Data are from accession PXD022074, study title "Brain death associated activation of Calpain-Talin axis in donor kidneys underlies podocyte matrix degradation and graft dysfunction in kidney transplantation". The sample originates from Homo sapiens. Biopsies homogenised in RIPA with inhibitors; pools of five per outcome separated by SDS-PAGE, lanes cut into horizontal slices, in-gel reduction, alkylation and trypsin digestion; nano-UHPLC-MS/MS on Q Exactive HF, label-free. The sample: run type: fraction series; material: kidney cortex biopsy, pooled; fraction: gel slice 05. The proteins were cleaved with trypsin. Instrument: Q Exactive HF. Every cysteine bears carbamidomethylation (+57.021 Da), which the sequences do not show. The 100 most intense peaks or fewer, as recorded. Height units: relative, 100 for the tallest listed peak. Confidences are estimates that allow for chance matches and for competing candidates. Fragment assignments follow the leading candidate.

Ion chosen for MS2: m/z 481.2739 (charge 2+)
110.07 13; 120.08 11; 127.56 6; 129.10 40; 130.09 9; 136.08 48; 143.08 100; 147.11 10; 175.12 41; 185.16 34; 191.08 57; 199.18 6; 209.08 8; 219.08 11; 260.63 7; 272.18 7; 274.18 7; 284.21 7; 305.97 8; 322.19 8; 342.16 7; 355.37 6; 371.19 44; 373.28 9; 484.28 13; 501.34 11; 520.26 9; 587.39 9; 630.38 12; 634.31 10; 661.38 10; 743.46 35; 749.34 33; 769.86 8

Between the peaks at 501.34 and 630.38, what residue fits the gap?
Subtraction gives 129.04, which matches the residue mass of glutamate (E) (129.04).

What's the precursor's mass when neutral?
Evaluating 2 × (m/z − 1.00728) gives 960.533 Da.

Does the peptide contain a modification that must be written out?
No, there is none to report.

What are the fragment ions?
147.11: y1 +K
373.28: y3 +LI
501.34: y4 +Q
630.38: y5 +E
743.46: y6 +I
219.08: b2 +SM
129.10: y1-H2O
130.09: y1-NH3
191.08: a2
371.19: int IEQ
484.28: int IEQL

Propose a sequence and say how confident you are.
1. SMIEQLIK | near certain, 99%

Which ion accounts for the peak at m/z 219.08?
m/z 219.08 is assigned as b2, that is, the first 2 residues (SM), charge 1+.